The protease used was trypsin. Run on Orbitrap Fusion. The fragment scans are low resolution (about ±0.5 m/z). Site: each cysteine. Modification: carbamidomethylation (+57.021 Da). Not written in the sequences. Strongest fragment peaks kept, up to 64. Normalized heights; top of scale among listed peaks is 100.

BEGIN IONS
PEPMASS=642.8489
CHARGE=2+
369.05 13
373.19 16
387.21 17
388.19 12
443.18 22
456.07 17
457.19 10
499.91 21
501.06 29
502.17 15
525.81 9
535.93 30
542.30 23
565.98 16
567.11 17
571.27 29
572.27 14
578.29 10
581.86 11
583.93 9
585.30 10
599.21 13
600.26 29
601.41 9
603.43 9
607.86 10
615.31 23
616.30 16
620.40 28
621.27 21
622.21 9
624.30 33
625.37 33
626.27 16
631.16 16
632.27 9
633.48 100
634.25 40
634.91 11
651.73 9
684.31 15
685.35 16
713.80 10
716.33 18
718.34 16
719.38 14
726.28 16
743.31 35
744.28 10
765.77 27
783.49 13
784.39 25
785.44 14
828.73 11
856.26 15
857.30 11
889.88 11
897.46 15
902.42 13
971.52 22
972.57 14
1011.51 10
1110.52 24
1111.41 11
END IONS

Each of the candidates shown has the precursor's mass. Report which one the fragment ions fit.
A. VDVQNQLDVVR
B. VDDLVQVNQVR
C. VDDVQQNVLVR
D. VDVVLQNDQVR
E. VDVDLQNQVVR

E, namely VDVDLQNQVVR.

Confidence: 99%
Assignments: 373.19 -> y3; 615.31 -> y5; 743.31 -> y6; 971.52 -> y8; 535.93 -> y9(2+); 542.30 -> b5; 784.39 -> b7; 1011.51 -> b9; 1110.52 -> b10; 633.48 -> precursor-H2O(2+); 744.28 -> y6 isotope; 785.44 -> b7 isotope; 972.57 -> y8 isotope; 1111.41 -> b10 isotope